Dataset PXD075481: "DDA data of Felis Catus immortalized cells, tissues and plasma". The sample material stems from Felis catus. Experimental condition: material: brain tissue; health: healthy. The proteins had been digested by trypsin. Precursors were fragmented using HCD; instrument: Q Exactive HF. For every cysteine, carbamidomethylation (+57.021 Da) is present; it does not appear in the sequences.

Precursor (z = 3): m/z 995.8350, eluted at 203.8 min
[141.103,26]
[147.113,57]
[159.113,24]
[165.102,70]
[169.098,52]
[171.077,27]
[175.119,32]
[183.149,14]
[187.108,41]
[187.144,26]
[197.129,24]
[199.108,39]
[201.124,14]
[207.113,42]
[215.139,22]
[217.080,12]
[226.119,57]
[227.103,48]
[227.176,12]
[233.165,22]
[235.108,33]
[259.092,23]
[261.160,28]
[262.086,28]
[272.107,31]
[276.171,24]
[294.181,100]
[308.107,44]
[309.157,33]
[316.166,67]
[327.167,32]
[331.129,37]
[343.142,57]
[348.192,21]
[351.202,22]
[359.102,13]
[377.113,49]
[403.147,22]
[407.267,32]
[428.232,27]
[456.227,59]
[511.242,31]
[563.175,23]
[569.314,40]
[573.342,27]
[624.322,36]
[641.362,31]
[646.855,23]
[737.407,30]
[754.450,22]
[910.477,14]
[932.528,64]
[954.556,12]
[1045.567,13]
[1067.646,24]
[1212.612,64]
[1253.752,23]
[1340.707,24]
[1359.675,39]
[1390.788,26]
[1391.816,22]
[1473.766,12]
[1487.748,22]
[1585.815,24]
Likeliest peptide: VSFCTDADPEPQTFHSVLSLLSFLFK [very likely, 90%]
PTMs: only the fixed ones; Matched intensity: 37%; Bonds covered: 12 of 25; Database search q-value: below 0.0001; Source protein: Inositol-3-phosphate synthase 1 (ISYNA1, A0ABI8ANK3); Organism: Felis catus; Stretches of unproven order: V1-S2, F3-D8, P9-E10, P11-F14, S16-V17, S19-L20, S22-F23
Peak identities: y1 (147.113), a2 (159.113), b2-H2O (169.098), b2 (187.108), y2-H2O (276.171), y2 (294.181), internal PQT-H2O (309.157), b3-H2O (316.166), internal PQT (327.167), internal LSF (348.192), internal CTD-H2O (359.102), internal CTD (377.113), internal TDAD (403.147), y3 (407.267), y5 (641.362), y6 (754.450), y16++ (932.528), y8 (954.556), y18++ (1045.567), y9 (1067.646), y11 (1253.752), y12 (1390.788)